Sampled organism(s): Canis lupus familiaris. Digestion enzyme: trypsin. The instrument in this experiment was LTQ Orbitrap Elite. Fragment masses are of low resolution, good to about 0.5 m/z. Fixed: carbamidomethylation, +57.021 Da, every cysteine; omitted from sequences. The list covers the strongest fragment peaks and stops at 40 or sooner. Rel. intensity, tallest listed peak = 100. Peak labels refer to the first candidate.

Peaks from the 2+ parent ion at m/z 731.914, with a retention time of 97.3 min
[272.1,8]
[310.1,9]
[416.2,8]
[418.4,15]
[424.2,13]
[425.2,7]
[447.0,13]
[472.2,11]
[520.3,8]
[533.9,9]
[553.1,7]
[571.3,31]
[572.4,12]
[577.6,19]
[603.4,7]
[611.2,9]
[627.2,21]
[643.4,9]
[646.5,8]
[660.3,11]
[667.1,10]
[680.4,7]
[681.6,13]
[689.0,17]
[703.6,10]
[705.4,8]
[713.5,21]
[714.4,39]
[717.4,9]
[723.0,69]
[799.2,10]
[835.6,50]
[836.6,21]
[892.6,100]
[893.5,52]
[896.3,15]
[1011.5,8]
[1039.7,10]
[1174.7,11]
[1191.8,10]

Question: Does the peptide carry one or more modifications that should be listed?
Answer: Yes. Mods: cyclisation to pyroglutamate on the N-terminus.

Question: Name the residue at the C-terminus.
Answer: R (arginine).

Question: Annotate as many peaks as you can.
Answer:
mz,ion
272.1,y2 +PR
681.6,y6
835.6,y8 +PG
418.4,y8^2+
892.6,y9 +G
447.0,y9^2+
1039.7,y10 +F
520.3,y10^2+
577.6,y11^2+ +N
627.2,y12^2+ +V
310.1,b3 +[Gln->pyro-Glu]-QVV
424.2,b4 +N
571.3,b5 +F
1191.8,b12
553.1,b5-18
1174.7,b12-17
723.0,parent-18^2+
572.4,b5 isotope
836.6,y8 isotope
893.5,y9 isotope

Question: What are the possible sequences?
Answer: [Gln->pyro-Glu]-QVVNFGPGPAKLPR
Confidence in the match: 99%